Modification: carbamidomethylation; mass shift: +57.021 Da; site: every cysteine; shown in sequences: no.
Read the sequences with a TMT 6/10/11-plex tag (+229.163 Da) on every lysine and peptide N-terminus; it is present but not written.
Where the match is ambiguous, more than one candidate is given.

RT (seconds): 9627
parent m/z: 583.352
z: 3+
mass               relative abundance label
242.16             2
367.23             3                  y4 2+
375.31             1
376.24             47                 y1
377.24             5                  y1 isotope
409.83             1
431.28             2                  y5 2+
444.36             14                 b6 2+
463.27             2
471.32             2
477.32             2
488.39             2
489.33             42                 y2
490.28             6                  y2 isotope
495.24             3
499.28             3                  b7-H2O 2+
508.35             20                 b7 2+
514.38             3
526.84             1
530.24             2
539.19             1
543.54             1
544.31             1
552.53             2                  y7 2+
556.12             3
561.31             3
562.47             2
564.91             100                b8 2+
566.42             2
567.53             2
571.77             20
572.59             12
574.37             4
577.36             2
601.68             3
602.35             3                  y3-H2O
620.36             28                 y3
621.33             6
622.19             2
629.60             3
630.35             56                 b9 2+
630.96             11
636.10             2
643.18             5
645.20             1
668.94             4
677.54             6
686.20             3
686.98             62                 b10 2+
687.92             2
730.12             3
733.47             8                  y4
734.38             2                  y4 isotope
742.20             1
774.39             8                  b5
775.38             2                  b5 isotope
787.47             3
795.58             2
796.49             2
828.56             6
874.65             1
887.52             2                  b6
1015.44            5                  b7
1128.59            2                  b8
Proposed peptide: QSSLELQLMIK, probability 99%
Molecular formula: C72[13C]8H140N16[15N]2O22S | Share of listed intensity explained: 75% | Bond coverage: 7 of 10 | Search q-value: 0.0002 | Protein match: Mediator of RNA polymerase II transcription subunit 12 (MED12, Q93074) | Position in protein: 1358-1368

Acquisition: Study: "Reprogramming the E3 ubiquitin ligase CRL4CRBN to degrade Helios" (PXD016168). The biological source of the sample is Homo sapiens. Protein cleavage by trypsin. Tandem mass spectra were obtained on Orbitrap Fusion Lumos by means of CID fragmentation. The fragment scans are low resolution (about ±0.5 m/z).